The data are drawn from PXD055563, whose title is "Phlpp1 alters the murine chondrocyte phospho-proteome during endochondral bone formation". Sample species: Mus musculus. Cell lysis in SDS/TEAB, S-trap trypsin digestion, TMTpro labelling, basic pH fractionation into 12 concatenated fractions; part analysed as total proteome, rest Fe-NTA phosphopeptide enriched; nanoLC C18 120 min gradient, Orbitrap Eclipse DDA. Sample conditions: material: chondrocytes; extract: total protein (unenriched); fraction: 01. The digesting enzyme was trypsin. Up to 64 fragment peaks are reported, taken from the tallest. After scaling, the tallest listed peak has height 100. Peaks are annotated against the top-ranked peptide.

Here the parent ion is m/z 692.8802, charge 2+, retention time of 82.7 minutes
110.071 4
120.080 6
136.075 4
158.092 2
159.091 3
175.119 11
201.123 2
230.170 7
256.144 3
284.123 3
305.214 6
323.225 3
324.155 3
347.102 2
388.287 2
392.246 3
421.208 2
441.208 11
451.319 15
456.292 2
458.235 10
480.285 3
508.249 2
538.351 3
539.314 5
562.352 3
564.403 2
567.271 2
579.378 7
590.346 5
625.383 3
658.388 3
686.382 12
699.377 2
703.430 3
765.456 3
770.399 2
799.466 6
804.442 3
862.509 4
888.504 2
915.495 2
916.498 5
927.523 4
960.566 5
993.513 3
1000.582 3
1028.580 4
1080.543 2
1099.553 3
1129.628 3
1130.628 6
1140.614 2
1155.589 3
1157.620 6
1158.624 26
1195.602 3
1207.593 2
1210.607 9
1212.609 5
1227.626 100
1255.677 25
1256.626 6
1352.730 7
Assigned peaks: 175.119 (y1), 458.235 (y4), 699.377 (y6), 993.513 (y8), 392.246 (b1), 539.314 (b2), 686.382 (b3), 799.466 (b4), 927.523 (b5), 158.092 (y1-17), 441.208 (y4-17), 658.388 (a3), 120.080 (immonium F), 305.214 (tag ion)
Call: (+304.21)-SFFLQPGER 99%
PTMs: a TMTpro tag on the N-terminus; Chemical formula: C58[13C]7H98N14[15N]2O17; Error: -0.9 ppm; Cleavages seen: 6 of 8; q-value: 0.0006; Organism: Mus musculus; Precursor neutral mass: 1383.746 Da
Probably mixed in: (+304.21)-GGRPNEIEPPPPEMPPWQK(+304.21) (4+), giving 451.319 (y1), 579.378 (y2), 765.456 (y3), 862.509 (y4), 915.495 (b6), 1028.580 (b7), 1157.620 (b8)